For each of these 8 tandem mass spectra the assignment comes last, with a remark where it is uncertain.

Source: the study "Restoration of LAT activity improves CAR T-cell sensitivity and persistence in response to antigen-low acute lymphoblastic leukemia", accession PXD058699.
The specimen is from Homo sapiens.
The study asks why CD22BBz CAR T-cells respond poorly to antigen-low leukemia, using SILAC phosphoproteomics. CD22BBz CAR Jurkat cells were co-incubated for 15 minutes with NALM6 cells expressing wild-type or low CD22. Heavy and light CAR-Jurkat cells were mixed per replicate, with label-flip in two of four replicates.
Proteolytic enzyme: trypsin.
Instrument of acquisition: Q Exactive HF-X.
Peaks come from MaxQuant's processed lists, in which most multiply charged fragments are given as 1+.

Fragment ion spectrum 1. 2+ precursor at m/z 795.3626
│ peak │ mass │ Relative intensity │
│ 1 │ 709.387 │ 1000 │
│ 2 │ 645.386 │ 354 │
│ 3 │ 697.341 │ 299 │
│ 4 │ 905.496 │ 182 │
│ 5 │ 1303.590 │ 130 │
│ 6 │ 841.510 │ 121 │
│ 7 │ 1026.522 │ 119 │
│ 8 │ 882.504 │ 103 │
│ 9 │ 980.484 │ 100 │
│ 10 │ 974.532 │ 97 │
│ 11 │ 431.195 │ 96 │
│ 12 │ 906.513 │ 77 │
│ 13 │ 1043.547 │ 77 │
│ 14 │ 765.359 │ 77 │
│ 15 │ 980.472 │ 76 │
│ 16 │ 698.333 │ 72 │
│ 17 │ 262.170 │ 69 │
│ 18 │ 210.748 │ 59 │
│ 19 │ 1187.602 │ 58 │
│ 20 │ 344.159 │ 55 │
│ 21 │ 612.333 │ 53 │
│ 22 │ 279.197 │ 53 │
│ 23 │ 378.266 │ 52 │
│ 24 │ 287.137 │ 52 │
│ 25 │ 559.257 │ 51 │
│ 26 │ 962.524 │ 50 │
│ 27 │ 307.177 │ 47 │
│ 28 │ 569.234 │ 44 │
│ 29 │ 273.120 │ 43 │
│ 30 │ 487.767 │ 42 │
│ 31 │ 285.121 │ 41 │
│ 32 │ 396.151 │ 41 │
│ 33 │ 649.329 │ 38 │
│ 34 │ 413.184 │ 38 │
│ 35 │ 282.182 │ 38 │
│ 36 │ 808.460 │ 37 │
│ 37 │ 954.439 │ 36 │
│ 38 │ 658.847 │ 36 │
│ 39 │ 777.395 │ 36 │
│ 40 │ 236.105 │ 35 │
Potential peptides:
1. SAQGSSS(+79.97)PVPSM(+15.99)VQK(+4.03) (prob. 98%)
Calculated monoisotopic mass: 1588.7106 Da
Explained intensity: 62%
Bond coverage: 9 of 14
Fragment matches: 279.197 y2 +QK(+4.03) | 378.266 y3 +V | 612.333 y5 +SM(+15.99) | 709.387 y6 +P | 808.460 y7 +V | 905.496 y8 +P | 1303.590 y12 | 287.137 b3 +SAQ | 344.159 b4 +G | 431.195 b5 +S | 262.170 y2-NH3 | 645.386 y6-CH4SO | 841.510 y8-CH4SO | 974.532 y9-H3PO4 | 487.767 y9-H3PO4^2 | 413.184 b5-H2O | 273.120 int QGS | 559.257 int PSM(+15.99)VQ

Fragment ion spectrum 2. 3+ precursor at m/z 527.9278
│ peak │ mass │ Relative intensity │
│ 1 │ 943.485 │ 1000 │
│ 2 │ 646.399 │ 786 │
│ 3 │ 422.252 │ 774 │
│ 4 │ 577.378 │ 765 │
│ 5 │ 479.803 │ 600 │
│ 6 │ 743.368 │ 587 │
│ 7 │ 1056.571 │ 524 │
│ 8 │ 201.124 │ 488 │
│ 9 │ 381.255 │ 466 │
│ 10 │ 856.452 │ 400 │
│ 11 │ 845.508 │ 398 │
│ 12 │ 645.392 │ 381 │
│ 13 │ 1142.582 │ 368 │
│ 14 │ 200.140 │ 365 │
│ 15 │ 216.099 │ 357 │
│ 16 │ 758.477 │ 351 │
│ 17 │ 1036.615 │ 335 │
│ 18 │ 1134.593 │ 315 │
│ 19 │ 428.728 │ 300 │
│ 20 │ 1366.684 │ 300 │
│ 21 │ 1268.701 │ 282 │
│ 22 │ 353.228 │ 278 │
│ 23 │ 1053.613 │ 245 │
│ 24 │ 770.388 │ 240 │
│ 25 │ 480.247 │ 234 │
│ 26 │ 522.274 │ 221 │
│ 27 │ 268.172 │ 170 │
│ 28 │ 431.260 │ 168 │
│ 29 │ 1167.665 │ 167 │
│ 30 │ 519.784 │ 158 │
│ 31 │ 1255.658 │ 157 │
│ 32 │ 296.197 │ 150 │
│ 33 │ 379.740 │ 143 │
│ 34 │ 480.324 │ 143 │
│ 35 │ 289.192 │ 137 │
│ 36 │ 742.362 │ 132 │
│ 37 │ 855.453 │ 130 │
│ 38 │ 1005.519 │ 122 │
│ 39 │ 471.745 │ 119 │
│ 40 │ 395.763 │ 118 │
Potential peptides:
1. TNTMNGSK(+4.03)S(+79.97)PVISR(+6.02) (prob. 95%)
Calculated monoisotopic mass: 1580.7627 Da
Explained intensity: 32%
Bond coverage: 6 of 13
Fragment matches: 268.172 y2 +SR(+6.02) | 381.255 y3 +I | 480.324 y4 +V | 577.378 y5 +P | 289.192 y5^2 | 1134.593 y10 | 1366.684 y12 +TM | 216.099 b2 +TN | 646.399 y6-H3PO4 | 1036.615 y10-H3PO4 | 1167.665 y11-H3PO4 | 1268.701 y12-H3PO4

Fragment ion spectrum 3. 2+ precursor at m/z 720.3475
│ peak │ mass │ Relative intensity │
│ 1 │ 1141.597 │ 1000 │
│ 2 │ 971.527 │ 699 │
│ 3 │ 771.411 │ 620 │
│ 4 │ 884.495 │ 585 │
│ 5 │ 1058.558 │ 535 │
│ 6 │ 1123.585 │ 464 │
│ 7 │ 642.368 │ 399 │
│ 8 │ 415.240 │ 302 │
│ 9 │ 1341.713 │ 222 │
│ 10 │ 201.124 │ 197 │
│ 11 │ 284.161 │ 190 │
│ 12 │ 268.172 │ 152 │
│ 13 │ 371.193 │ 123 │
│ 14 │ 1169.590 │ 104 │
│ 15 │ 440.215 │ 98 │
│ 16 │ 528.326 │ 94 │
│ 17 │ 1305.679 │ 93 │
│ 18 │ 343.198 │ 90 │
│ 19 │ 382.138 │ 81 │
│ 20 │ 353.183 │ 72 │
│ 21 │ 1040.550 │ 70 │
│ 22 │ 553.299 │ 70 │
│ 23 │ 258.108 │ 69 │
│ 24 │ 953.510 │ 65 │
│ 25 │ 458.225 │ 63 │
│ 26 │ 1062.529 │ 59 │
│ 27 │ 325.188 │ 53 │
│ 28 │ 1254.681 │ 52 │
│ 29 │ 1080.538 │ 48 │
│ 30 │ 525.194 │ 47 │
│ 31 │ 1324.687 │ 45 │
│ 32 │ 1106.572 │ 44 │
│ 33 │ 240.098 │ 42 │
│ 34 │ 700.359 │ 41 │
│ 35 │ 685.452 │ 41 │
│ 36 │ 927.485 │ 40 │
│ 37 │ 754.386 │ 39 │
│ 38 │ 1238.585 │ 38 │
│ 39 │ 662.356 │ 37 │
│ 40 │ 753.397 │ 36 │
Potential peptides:
1. SLT(+79.97)SSLENIFSR(+6.02) (prob. 98%)
Calculated monoisotopic mass: 1438.6801 Da
Explained intensity: 76%
Bond coverage: 9 of 11
Fragment matches: 268.172 y2 +SR(+6.02) | 415.240 y3 +F | 528.326 y4 +I | 642.368 y5 +N | 771.411 y6 +E | 884.495 y7 +L | 971.527 y8 +S | 1058.558 y9 +S | 201.124 b2 +SL | 382.138 b3 +T(+79.97) | 753.397 y6-H2O | 754.386 y6-NH3 | 953.510 y8-H2O | 1040.550 y9-H2O | 1141.597 y10-H3PO4 | 1254.681 y11-H3PO4 | 284.161 b3-H3PO4 | 371.193 b4-H3PO4 | 458.225 b5-H3PO4 | 700.359 b7-H3PO4 | 927.485 b9-H3PO4

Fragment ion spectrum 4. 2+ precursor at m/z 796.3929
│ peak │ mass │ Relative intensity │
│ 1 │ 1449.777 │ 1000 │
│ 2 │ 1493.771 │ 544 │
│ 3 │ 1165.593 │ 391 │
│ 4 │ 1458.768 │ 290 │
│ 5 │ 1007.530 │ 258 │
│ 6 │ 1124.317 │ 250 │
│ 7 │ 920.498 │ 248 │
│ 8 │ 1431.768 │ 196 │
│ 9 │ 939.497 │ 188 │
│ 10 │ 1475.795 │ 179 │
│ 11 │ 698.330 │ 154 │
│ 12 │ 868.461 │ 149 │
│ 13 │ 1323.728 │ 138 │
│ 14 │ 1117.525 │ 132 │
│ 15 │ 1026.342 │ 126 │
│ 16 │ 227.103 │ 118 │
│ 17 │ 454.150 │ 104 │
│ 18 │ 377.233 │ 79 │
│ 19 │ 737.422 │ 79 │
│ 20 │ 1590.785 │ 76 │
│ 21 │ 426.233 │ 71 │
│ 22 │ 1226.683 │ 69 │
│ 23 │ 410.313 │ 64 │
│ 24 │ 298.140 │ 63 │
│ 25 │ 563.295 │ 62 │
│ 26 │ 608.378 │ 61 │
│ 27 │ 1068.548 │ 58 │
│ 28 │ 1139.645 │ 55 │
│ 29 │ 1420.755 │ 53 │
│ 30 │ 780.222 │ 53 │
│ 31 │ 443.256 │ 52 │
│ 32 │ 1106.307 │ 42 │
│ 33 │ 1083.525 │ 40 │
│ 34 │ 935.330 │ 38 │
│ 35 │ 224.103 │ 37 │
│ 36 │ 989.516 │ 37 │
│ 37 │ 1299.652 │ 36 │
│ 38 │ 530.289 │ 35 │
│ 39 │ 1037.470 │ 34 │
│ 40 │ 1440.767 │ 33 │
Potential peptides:
1. TS(+79.97)PSK(+4.03)SPFLHSGMK(+4.03) (prob. 60%)
2. T(+79.97)SPSK(+4.03)SPFLHSGMK(+4.03) (prob. 40%)
The doubt is over which residue is modified.
Fragment matches (top candidate): 426.233 y4 | 563.295 y5 +H | 920.498 y8 +PFL | 1007.530 y9 +S | 1139.645 y10 +K(+4.03) | 1226.683 y11 +S | 1323.728 y12 +P | 989.516 y9-H2O

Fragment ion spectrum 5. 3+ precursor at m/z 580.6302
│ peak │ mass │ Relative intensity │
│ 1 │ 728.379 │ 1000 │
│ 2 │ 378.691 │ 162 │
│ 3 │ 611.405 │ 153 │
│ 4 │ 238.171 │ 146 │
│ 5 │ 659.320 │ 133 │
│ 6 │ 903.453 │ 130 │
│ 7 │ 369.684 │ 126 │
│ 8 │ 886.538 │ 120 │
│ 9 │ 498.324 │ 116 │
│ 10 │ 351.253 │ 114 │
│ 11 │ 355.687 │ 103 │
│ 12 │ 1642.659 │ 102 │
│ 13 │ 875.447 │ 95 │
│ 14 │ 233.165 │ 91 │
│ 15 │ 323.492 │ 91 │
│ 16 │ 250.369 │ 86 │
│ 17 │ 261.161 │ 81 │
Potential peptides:
1. DR(+6.02)PASGS(+79.97)PFQLFLSK(+4.03) (prob. 75%)
2. DR(+6.02)PAS(+79.97)GSPFQLFLSK(+4.03) (prob. 20%)
The doubt is over which residue is modified.
Fragment matches (top candidate): 238.171 y2 +SK(+4.03) | 351.253 y3 +L | 498.324 y4 +F | 611.405 y5 +L | 886.538 y7 +FQ | 659.320 b7-H3PO4 | 378.691 b8-H3PO4^2 | 903.453 b9-H3PO4

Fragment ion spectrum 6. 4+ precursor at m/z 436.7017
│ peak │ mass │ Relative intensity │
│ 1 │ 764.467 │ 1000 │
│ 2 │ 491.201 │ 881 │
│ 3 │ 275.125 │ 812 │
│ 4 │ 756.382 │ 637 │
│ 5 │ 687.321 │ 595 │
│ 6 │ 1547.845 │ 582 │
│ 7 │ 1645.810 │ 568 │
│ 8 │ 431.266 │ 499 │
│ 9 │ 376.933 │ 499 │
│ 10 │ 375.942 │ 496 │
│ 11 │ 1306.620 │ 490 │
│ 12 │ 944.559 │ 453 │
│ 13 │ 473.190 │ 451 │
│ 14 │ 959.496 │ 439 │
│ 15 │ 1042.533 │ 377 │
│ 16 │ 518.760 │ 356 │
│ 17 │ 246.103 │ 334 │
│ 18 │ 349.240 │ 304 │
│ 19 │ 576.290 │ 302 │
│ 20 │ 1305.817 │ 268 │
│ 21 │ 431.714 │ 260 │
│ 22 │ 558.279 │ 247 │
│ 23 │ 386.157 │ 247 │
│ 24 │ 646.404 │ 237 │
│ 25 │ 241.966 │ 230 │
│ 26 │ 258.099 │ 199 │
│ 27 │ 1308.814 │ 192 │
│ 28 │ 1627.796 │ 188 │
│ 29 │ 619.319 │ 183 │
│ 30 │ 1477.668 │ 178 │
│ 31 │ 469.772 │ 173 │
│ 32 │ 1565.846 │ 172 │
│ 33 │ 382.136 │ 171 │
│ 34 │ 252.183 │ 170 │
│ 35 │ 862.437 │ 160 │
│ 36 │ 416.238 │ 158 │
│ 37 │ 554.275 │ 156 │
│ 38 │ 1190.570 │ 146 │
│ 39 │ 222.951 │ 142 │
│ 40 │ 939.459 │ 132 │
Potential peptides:
1. HHESIT(+79.97)PPSR(+6.02)S(+79.97)PTK(+4.03) (prob. 85%)
2. HHESIT(+79.97)PPS(+79.97)R(+6.02)SPTK(+4.03) (prob. 15%)
The doubt is over which residue is modified.
Calculated monoisotopic mass: 1742.7788 Da
Explained intensity: 46%
Bond coverage: 6 of 13
Fragment matches (top candidate): 252.183 y2 +TK(+4.03) | 349.240 y3 +P | 862.437 y7 | 959.496 y8 +P | 275.125 b2 +HH | 491.201 b4 +ES | 246.103 b4^2 | 764.467 y7-H3PO4 | 431.266 y8-H3PO4^2 | 1042.533 y9-H3PO4 | 386.157 b3-H2O | 473.190 b4-H2O | 687.321 b6-H3PO4 | 382.136 int SIT(+79.97)

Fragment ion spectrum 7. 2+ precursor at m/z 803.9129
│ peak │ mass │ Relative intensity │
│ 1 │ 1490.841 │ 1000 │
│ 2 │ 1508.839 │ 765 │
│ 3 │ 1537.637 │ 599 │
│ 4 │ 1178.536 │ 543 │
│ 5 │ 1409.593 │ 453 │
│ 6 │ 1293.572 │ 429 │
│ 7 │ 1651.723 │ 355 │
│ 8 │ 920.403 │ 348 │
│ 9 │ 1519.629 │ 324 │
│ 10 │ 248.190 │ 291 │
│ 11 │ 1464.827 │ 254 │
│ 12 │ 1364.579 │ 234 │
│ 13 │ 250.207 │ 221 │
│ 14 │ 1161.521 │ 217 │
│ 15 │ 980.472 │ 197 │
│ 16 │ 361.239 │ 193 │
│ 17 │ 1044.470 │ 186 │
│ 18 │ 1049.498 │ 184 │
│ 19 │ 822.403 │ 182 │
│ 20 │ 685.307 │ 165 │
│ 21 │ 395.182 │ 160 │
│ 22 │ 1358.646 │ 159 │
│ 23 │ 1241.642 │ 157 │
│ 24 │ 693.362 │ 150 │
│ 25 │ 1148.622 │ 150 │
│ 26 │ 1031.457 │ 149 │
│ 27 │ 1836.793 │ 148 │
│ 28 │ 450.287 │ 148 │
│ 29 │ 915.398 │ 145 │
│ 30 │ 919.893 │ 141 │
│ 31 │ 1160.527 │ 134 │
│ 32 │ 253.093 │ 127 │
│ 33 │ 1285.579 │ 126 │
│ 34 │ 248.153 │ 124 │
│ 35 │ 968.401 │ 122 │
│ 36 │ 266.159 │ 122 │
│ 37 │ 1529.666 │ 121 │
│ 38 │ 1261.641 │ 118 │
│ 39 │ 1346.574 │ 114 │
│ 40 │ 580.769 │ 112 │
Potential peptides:
1. K(+4.03)DITTS(+79.97)ADQIAEVK(+4.03) (prob. 35%)
2. K(+4.03)DITT(+79.97)SADQIAEVK(+4.03) (prob. 20%)
3. K(+4.03)DIT(+79.97)TSADQIAEVK(+4.03) (prob. 10%)
The doubt is over which residue is modified.
Fragment matches (top candidate): 250.207 y2 +VK(+4.03) | 450.287 y4 +AE | 248.153 b2 +K(+4.03)D | 361.239 b3 +I

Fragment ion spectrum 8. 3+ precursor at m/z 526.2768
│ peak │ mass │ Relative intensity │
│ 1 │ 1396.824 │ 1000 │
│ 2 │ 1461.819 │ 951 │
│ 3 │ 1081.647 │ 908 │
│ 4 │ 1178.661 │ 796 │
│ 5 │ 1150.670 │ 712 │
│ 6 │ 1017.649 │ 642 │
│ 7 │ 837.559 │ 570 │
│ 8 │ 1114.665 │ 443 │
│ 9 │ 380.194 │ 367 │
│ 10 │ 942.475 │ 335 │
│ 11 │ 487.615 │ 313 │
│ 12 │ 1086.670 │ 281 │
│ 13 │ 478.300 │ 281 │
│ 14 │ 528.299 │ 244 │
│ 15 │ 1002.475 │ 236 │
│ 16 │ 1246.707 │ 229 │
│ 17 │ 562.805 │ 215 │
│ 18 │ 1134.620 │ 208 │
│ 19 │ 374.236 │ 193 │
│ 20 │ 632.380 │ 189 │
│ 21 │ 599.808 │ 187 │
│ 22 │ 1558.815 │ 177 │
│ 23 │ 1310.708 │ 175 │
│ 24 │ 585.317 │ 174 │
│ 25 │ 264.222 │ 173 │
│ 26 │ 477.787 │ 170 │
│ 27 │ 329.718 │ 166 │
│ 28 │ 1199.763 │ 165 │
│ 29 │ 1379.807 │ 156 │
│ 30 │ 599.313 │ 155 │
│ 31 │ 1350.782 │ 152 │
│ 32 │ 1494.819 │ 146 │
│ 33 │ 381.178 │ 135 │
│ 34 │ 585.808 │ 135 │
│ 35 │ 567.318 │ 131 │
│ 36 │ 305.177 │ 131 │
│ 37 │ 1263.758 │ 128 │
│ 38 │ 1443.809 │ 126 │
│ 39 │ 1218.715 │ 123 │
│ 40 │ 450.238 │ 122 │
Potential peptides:
1. QSLS(+79.97)PM(+15.99)SQR(+6.02)PVLK(+4.03) (prob. 95%)
2. QS(+79.97)LSPM(+15.99)SQR(+6.02)PVLK(+4.03) (prob. 5%)
The doubt is over which residue is modified.
Calculated monoisotopic mass: 1575.8089 Da
Explained intensity: 29%
Bond coverage: 3 of 12
Fragment matches (top candidate): 264.222 y2 +LK(+4.03) | 837.559 y7 | 1081.647 y9 +PM(+15.99) | 1017.649 y9-CH4SO | 1150.670 y10-H3PO4 | 1263.758 y11-H3PO4 | 632.380 y11-H3PO4^2 | 1350.782 y12-H3PO4